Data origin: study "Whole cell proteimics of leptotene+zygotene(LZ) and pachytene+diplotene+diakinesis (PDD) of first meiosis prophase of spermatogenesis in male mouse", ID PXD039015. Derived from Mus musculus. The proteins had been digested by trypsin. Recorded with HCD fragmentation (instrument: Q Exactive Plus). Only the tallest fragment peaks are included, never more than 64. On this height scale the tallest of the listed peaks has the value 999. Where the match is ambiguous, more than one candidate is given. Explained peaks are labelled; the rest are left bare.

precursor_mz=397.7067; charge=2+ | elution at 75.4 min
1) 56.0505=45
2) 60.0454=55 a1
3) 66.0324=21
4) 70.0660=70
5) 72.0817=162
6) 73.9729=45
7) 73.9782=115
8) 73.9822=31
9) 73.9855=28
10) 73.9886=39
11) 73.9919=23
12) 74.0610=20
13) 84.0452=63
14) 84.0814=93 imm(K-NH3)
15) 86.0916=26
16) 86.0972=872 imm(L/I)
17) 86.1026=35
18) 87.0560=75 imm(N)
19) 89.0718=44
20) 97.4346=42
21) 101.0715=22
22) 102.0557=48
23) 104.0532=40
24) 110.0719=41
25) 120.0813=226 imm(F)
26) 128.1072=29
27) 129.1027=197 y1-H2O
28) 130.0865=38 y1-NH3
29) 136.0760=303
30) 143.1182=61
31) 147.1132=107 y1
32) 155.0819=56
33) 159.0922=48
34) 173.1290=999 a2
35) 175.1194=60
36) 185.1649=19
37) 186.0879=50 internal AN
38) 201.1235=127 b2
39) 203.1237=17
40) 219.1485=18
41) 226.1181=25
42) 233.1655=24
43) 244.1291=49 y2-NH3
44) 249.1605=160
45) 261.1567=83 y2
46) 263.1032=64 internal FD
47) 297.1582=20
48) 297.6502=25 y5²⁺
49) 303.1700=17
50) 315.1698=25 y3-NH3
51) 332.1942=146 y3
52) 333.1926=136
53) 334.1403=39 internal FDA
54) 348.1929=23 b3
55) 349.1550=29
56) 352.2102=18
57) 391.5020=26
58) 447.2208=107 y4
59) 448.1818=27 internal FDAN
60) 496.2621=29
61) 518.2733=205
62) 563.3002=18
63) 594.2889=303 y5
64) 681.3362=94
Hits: {"SLFDANK": 0.99}
PTMs: none
Monoisotopic mass: 793.3970 Da
Share of listed intensity explained: 61%
Backbone bonds with an ion: 5 of 6
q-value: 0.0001
Taxon: Mus musculus
Observed mass: 793.399 Da